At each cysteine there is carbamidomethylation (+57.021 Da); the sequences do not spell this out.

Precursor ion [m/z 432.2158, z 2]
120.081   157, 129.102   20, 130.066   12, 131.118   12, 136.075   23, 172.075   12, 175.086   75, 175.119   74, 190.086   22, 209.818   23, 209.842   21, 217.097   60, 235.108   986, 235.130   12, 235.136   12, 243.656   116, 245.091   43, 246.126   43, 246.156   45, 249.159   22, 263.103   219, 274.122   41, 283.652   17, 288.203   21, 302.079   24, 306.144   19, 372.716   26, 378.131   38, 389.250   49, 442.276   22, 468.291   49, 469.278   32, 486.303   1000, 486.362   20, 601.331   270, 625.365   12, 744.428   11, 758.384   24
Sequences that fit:
- DFDPTLR - 99%
Formula: C38H58N10O13 | Theoretical neutral mass: 862.4185 Da | Precursor error: -1.7 ppm | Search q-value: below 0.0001 | Protein's organism: Liquorilactobacillus hordei
Peak labels: y1 at 175.119, y2 at 288.203, y3 at 389.250, y4 at 486.303, y4 2+ at 243.656, y5 at 601.331, b2 at 263.103, b3 at 378.131, y4-H2O at 468.291, y4-NH3 at 469.278, b2-H2O at 245.091, a2 at 235.108, F immonium at 120.081

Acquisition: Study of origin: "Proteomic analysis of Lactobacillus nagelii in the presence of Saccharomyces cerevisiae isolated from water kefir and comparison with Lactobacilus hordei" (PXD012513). Experimental condition: organism: Liquorilactobacillus hordei; strain: TMW 1.1822; material: whole culture cells; treatment: none (single culture); time: 10 hour; medium: water kefir medium. The protein sample was treated with trypsin for digestion. The mass spectrometer used was Q Exactive HF, with HCD as the fragmentation method.